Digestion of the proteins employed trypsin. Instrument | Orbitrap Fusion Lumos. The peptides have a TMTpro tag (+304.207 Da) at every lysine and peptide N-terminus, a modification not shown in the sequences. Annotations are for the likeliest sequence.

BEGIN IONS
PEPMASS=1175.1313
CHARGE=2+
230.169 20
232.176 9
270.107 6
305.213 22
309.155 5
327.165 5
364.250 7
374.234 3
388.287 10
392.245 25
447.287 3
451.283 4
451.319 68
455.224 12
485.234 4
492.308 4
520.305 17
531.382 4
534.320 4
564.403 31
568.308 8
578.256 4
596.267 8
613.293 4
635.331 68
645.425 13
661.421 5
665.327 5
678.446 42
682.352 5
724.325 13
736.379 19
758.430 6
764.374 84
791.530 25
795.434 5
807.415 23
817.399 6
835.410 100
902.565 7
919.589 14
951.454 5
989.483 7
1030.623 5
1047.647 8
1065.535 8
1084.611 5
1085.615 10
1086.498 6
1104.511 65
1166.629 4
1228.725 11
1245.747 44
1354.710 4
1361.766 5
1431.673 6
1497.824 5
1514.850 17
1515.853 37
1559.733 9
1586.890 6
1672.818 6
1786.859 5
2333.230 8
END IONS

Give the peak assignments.
451.319 = y1 +K, 564.403 = y2 +L, 678.446 = y3 +N, 791.530 = y4 +L, 919.589 = y5 +Q, 1047.647 = y6 +Q, 1245.747 = y8 +PT, 1514.850 = y11 +PGD, 392.245 = b1 +S, 520.305 = b2 +Q, 635.331 = b3 +D, 764.374 = b4 +E, 835.410 = b5 +A, 989.483 = b7 +PG, 1104.511 = b8 +D, 661.421 = y3-NH3, 902.565 = y5-NH3, 1030.623 = y6-NH3, 1228.725 = y8-NH3, 1497.824 = y11-NH3, 817.399 = b5-H2O, 1086.498 = b8-H2O, 364.250 = a1, 492.308 = a2, 736.379 = a4, 807.415 = a5, 270.107 = internal-PGD, 309.155 = internal-PTQ-H2O, 327.165 = internal-PTQ, 455.224 = internal-PTQQ, 568.308 = internal-PTQQL, 596.267 = internal-PGDPTQ, 682.352 = internal-PTQQLN, 305.213 = whole tag

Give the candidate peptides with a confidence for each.
SQDEAPGDPTQQLNLK, probability 99%

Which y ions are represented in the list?
y1, y2, y3, y4, y5, y6, y8 and y11.

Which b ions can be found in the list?
b1, b2, b3, b4, b5, b7 and b8.